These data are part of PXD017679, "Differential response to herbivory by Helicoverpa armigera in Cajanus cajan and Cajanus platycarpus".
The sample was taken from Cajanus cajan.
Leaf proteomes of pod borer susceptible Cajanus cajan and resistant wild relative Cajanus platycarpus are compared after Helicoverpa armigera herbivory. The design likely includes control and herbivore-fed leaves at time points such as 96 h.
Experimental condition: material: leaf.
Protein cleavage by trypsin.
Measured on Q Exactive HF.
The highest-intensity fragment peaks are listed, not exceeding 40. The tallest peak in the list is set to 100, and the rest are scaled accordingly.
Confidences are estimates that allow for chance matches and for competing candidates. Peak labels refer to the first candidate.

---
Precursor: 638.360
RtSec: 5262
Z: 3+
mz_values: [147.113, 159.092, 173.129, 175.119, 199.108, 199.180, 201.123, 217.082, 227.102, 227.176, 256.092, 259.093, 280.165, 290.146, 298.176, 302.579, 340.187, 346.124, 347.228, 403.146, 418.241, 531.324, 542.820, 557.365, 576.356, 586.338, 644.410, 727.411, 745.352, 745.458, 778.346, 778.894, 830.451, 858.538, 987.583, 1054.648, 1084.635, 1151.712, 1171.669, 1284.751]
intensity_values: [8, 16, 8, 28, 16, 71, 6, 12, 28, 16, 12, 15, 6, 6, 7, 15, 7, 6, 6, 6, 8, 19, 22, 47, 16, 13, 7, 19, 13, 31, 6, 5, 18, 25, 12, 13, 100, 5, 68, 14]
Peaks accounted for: 175.119 y_1 | 290.146 y_2 | 418.241 y_3 | 531.324 y_4 | 644.410 y_5 | 745.458 y_6 | 858.538 y_7 | 987.583 y_8 | 1084.635 y_9 | 542.820 y_9^2+ | 1171.669 y_10 | 586.338 y_10^2+ | 1284.751 y_11 | 227.176 b_2 | 199.180 a_2 | 173.129 int. LS-CO | 199.108 int. PE-CO | 201.123 int. LS | 217.082 int. SE | 227.102 int. PE | 259.093 int. EE | 280.165 int. LSP-H2O | 298.176 int. LSP | 340.187 int. PEL | 346.124 int. SEE | 403.146 int. GSEE
ID: LLGSEELSPELTILKDR
Probability correct: 99%
Chemical formula: C84H145N21O29
Calculated monoisotopic mass: 1912.0517 Da
Backbone bonds with an ion: 12 of 16
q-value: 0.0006
Protein's organism: Cajanus cajan
Precursor neutral mass: 1912.058 Da